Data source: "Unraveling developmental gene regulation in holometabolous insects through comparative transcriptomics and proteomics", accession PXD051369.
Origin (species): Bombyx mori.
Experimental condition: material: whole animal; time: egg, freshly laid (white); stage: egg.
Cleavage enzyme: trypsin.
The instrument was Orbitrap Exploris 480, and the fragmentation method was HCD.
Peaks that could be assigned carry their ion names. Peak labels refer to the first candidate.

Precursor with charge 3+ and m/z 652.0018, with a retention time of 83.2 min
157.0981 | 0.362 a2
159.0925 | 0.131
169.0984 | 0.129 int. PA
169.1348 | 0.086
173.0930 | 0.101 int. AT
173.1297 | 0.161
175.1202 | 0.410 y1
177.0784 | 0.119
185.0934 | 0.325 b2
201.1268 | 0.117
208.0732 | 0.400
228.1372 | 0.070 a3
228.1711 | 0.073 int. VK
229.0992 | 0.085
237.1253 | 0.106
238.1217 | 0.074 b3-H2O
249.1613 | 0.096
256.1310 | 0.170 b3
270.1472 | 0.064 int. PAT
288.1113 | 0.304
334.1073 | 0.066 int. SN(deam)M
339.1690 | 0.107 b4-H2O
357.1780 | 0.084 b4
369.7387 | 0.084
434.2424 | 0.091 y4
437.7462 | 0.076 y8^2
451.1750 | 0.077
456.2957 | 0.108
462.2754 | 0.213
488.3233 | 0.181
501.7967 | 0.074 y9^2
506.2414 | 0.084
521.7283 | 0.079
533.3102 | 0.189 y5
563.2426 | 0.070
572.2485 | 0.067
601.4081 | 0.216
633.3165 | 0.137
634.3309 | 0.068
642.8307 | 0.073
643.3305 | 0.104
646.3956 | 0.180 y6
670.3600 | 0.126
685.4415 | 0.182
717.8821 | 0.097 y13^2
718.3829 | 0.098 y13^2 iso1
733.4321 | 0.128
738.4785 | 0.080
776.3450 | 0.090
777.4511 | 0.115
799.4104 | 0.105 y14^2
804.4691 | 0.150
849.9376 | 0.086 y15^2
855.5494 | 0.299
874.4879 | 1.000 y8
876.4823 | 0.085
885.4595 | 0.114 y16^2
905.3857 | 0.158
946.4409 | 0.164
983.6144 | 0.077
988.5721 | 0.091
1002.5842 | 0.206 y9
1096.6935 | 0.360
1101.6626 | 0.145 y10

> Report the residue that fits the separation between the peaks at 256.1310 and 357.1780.
Measured gap 101.0470 versus residue mass 101.0477: a match to threonine (T).

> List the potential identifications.
SPATYSN(deam)MVKPMIVASTR
ID confidence: 95%

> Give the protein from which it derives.
Serine protease nudel (692672, A0A8R2C6P3), residues 1603 to 1620 (other genes whose proteins hold it: 1).

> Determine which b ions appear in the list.
b2, b3 and b4.

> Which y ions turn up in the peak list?
y1, y4, y5, y6, y8, y9, y10, y13, y14, y15 and y16.

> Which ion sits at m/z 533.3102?
It is y5 at m/z 533.3102: the last 5 residues (VASTR), charge 1+.